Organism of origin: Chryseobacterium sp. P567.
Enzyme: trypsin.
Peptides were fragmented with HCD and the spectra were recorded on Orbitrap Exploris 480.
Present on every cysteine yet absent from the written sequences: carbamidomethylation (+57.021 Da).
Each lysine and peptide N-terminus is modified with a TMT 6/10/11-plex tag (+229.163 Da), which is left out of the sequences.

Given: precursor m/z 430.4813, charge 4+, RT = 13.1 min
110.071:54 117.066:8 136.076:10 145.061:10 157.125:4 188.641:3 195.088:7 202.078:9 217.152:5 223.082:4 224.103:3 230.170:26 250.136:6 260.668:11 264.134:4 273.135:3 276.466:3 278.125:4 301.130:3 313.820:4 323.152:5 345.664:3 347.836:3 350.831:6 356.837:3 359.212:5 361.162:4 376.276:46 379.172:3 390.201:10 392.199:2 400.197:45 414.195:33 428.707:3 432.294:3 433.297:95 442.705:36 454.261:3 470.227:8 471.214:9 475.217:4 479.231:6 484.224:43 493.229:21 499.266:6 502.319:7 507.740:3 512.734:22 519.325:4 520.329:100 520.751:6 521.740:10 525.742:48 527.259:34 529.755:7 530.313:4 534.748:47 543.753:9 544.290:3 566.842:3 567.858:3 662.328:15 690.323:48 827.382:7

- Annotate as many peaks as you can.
  376.276 y1
188.641 y1++
433.297 y2
217.152 y2++
520.329 y3
260.668 y3++
390.201 b1
527.259 b2
264.134 b2++
690.323 b3
345.664 b3++
827.382 b4
414.195 b4++
276.466 b4+++
442.705 b5++
493.229 b6++
543.753 b7++
502.319 y3-H2O
484.224 b6-H2O++
534.748 b7-H2O++
499.266 a2
662.328 a3
117.066 internal SG-CO
145.061 internal SG
195.088 internal HG
273.135 internal HY-CO
301.130 internal HY
110.071 imm(H)
136.076 imm(Y)
230.170 intact tag

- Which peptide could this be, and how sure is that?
  1) CHYHGTTISGK (99%)

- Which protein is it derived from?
  Peptidyl-prolyl cis-trans isomerase (EG352_19480, A0A1Z3W8A1, Chryseobacterium indologenes), residues 63 to 73; it is shared, with other genes numbering 1.

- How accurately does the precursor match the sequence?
  The error is -0.9 ppm relative to the theoretical m/z of 430.4817.

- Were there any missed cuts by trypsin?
  There are none.

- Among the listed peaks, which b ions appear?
  b1, b2, b3, b4, b5, b6 and b7.